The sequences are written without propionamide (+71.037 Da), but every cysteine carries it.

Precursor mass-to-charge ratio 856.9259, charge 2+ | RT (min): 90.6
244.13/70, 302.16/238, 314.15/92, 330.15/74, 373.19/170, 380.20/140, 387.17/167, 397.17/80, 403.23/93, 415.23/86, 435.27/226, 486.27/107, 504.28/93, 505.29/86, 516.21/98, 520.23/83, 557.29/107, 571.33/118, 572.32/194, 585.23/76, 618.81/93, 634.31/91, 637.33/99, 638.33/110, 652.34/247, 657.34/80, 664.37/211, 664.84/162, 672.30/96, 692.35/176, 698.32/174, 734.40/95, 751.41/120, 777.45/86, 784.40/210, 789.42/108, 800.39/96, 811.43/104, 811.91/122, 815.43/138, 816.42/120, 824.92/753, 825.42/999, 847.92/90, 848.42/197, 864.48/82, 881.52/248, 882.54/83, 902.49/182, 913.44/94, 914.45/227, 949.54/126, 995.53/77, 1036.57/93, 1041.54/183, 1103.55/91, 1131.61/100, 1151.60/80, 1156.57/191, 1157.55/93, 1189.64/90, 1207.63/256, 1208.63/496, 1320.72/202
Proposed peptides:
#1 [Formyl]-MGIGGLDKEFSDIFR | 0.75
#2 other | 0.25
Measured neutral mass: 1711.837 Da
Labelled peaks:
- 302.16: a3
- 330.15: b3
- 387.17: b4
- 435.27: y3
- 557.29: b6
- 637.33: y5
- 672.30: b7
- 692.35: y12²⁺
- 784.40: y6
- 800.39: b8
- 847.92: p-H2O²⁺
- 848.42: p-NH3²⁺
- 913.44: y7
- 1041.54: y8
- 1156.57: y9

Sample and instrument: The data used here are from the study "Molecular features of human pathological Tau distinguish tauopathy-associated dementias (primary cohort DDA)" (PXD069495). The biological material was derived from Homo sapiens. Experimental condition: material: cerebral cortex; clinical group: chronic traumatic encephalopathy; extract: sarkosyl-insoluble fraction. The digest was prepared with trypsin. Recorded on timsTOF Pro.